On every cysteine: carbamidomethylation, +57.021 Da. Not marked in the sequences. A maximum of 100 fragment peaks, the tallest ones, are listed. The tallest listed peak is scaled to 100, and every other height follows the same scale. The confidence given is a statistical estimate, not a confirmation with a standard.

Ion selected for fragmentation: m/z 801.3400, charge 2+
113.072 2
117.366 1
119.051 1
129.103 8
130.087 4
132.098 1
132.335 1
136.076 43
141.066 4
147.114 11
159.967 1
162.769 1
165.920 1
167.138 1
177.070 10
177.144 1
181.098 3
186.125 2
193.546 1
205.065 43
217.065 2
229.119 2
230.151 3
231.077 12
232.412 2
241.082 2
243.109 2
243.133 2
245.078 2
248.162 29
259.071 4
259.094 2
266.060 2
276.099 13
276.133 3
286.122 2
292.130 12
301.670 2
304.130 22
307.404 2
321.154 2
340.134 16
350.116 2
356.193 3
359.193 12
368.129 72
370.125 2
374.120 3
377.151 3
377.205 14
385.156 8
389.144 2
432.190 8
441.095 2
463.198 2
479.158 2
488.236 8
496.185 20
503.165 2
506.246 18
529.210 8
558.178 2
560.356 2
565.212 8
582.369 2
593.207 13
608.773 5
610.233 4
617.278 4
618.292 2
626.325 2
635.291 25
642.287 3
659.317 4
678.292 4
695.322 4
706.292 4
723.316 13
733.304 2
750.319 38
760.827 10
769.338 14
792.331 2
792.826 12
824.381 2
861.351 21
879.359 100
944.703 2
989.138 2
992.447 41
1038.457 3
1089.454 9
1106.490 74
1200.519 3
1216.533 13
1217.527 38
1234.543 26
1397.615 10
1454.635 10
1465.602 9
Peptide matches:
  M[Oxidation]GYQNIEDEEETK | very strong, 99%
PTMs: oxidation on M1
Elemental formula: C65H100N16O29S
Theoretical neutral mass: 1600.6563 Da
Precursor mass error: +5.7 ppm
Explained intensity: 85%
Backbone bonds with an ion: 12 of 12
Measured neutral mass: 1600.665 Da
Order taken from the database: none
Marked peaks:
129.103,y1-H2O
130.087,y1-NH3
136.076,immonium Y
141.066,b2-CH4SO
147.114,y1
177.070,a2
205.065,b2
230.151,y2-H2O
241.082,int EE-H2O
243.109,int QN
243.133,int IE
245.078,int ED
248.162,y2
259.094,int EE
292.130,int YQ
304.130,b3-CH4SO
340.134,a3
350.116,b3-H2O
356.193,int QNI
359.193,y3-H2O
368.129,b3
374.120,int EDE
377.205,y3
432.190,b4-CH4SO
463.198,int GYQN
479.158,b4-NH3
488.236,y4-H2O
496.185,b4
503.165,int EDEE
506.246,y4
593.207,b5-NH3
608.773,y10-H2O 2+
610.233,b5
617.278,y5-H2O
635.291,y5
659.317,b6-CH4SO
695.322,a6
706.292,b6-NH3
723.316,b6
750.319,y6
769.338,prec-CH4SO 2+
792.331,prec-H2O 2+
792.826,prec-NH3 2+
861.351,y7-H2O
879.359,y7
992.447,y8
1089.454,y9-NH3
1106.490,y9
1216.533,y10-H2O
1217.527,y10-NH3
1234.543,y10
1397.615,y11
1454.635,y12

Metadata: Material from Homo sapiens was analysed. The fragmentation method was HCD.